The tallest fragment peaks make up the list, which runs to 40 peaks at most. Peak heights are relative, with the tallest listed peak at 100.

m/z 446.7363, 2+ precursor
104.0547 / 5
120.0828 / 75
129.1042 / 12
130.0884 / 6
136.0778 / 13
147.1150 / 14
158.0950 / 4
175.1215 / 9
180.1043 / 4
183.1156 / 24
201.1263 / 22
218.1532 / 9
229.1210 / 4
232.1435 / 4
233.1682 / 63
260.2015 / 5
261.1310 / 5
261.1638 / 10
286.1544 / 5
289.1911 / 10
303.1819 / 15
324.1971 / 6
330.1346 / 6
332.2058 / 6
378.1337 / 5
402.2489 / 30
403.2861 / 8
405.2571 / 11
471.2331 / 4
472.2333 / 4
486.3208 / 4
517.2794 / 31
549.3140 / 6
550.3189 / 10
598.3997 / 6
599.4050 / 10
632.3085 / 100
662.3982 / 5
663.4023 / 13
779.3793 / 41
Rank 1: LFDDVAGR
Conf.: 99%
Modifications: none
Calculated mass: 891.4450 Da
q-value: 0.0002
Protein: Large ribosomal subunit protein bL17 (rplQ, A0A1D2LJE7)
Residues: 98-105
Organism: Brochothrix thermosphacta
Precursor neutral mass: 891.458 Da
Order not shown by the fragments: none
Fragment assignments: imm F at 120.08; y1-NH3 at 158.10; y1 at 175.12; y2 at 232.14; a2 at 233.17; b2 at 261.16; y3-NH3 at 286.15; y3 at 303.18; DDV internal at 330.13; FDD internal at 378.13; y4 at 402.25; y5 at 517.28; y6 at 632.31; y7 at 779.38

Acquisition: Peptides were produced with trypsin as the protease. The instrument in this experiment was Q Exactive HF-X; ions were fragmented by HCD.